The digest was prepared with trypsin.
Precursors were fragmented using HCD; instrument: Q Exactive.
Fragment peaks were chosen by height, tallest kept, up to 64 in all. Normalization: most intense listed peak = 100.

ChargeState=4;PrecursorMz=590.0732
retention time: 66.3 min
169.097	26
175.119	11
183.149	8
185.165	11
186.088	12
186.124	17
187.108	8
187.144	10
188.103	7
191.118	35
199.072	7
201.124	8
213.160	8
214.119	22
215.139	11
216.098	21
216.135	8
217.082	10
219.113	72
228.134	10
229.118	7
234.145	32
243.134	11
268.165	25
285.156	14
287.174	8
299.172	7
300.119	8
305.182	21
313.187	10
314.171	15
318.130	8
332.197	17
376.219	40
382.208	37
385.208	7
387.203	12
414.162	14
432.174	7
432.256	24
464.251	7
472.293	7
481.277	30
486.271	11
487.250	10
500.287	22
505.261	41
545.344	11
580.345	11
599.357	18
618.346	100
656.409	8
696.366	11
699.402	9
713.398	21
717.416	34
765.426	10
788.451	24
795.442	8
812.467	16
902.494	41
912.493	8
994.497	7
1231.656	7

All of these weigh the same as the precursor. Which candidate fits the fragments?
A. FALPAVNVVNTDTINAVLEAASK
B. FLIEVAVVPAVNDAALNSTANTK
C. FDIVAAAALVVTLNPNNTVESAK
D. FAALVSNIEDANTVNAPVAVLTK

A, that is, FALPAVNVVNTDTINAVLEAASK. Matched ions (b and y): 15 for A, 0 for B, 1 for C and 1 for D.

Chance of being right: 0.99
Ions assigned:
m/z 169.097: int. PA
m/z 185.165: int. VL-CO
m/z 186.088: int. NA
m/z 186.124: int. VN-CO
m/z 187.144: int. TI-CO
m/z 188.103: int. NT-CO
m/z 191.118: a2
m/z 199.072: int. TD-H2O
m/z 213.160: int. VL
m/z 214.119: int. VN
m/z 215.139: int. TI
m/z 216.098: int. NT
m/z 216.135: y2-H2O
m/z 217.082: int. TD
m/z 219.113: b2
m/z 228.134: int. IN
m/z 234.145: y2
m/z 243.134: int. LE
m/z 268.165: int. PAV
m/z 285.156: int. AVN
m/z 287.174: y3-H2O
m/z 299.172: int. INA
m/z 300.119: int. TDT-H2O
m/z 305.182: y3
m/z 313.187: int. VNV
m/z 314.171: int. LEA
m/z 318.130: int. TDT
m/z 332.197: b3
m/z 376.219: y4
m/z 382.208: int. PAVN
m/z 385.208: int. LEAA
m/z 432.174: int. NTDT
m/z 472.293: a5
m/z 481.277: int. PAVNV
m/z 487.250: y5-H2O
m/z 500.287: b5
m/z 505.261: y5
m/z 580.345: int. PAVNVV
m/z 599.357: b6
m/z 618.346: y6
m/z 696.366: b7-NH3
m/z 699.402: y7-H2O
m/z 713.398: b7
m/z 717.416: y7
m/z 788.451: y8
m/z 795.442: b8-NH3
m/z 812.467: b8
m/z 902.494: y9
m/z 1231.656: y12
Further peaks fit a co-eluting peptide: ADIPLSEMFGYIGSLR/3 at m/z 590.30, with y1 175.119, y4 432.256, y5 545.344, y7 765.426, y8 912.493